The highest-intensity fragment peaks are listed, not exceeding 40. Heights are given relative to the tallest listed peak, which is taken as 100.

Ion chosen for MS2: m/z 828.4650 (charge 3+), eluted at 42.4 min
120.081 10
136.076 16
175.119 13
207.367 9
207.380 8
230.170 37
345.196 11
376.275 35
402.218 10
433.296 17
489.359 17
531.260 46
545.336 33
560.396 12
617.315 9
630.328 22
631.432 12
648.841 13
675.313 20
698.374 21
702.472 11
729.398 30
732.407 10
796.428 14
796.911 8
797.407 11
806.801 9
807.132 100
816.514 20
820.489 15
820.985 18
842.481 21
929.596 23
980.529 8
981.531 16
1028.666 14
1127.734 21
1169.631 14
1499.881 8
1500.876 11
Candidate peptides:
- [TMT6plex]-STLFNM[Oxidation]IGGLDK[TMT6plex]PSDGK[TMT6plex] [strong]
PTMs: a TMT 6/10/11-plex tag on the N-terminus, oxidation on M6, a TMT 6/10/11-plex tag on K12 and a TMT 6/10/11-plex tag on K17
Molecular formula: C101[13C]12H186N23[15N]3O33S
Share of listed intensity explained: 32%
Bond coverage: 4 of 16
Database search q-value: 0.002
Neutral mass: 2482.373 Da
Residues the ladder does not order: S1-D11, P13-D15
Annotated peaks:
120.081 10 F immonium
136.076 16 none
175.119 13 none
207.367 9 none
207.380 8 none
230.170 37 cleaved tag
345.196 11 none
376.275 35 y(1)
402.218 10 none
433.296 17 y(2)
489.359 17 none
531.260 46 none
545.336 33 y(6)^2
560.396 12 none
617.315 9 none
630.328 22 none
631.432 12 none
648.841 13 none
675.313 20 none
698.374 21 none
702.472 11 none
729.398 30 none
732.407 10 y(5)
796.428 14 none
796.911 8 none
797.407 11 none
806.801 9 none
807.132 100 parent-CH4SO^3
816.514 20 none
820.489 15 none
820.985 18 none
842.481 21 none
929.596 23 none
980.529 8 none
981.531 16 none
1028.666 14 none
1127.734 21 none
1169.631 14 none
1499.881 8 none
1500.876 11 none

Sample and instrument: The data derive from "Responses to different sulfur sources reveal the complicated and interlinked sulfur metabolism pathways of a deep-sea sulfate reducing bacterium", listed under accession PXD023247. Sample species: Oceanidesulfovibrio marinus. Sample details: run type: fraction series; strain: CS1; material: cells. The proteins underwent trypsin digestion. Instrument: Q Exactive Plus, HCD.